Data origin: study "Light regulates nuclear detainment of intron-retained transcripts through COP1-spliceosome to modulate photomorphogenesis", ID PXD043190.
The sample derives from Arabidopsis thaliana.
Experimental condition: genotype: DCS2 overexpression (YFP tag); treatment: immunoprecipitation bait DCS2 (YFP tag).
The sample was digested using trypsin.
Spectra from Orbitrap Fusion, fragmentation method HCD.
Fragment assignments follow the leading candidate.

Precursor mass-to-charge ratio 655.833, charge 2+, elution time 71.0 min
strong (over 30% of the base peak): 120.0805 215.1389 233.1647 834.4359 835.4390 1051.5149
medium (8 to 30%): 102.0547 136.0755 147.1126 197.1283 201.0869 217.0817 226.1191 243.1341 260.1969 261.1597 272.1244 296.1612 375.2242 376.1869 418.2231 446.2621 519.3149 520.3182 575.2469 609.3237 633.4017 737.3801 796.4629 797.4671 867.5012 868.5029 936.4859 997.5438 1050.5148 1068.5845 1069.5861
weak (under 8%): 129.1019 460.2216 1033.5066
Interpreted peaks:
147.1126,y(1) +K
260.1969,y(2) +L
375.2242,y(3) +D
446.2621,y(4) +A
609.3237,y(5) +Y
737.3801,y(7) +GA
834.4359,y(8) +P
1050.5148,y(10) +DT
261.1597,b(2) +FI
376.1869,b(3) +D
129.1019,y(1)-H2O
233.1647,a(2)
217.0817,int DT
226.1191,int PGA
460.2216,int PGAYA
575.2469,int PGAYAD
120.0805,imm(F)
136.0755,imm(Y)
Proposed peptide: FIDTPGAYADLK
Reliability: near certain
PTMs: none
Formula: C61H91N13O19
Calculated monoisotopic mass: 1309.6554 Da
Cleavages seen: 9 of 11
Peptide ends: one end was not made by the enzyme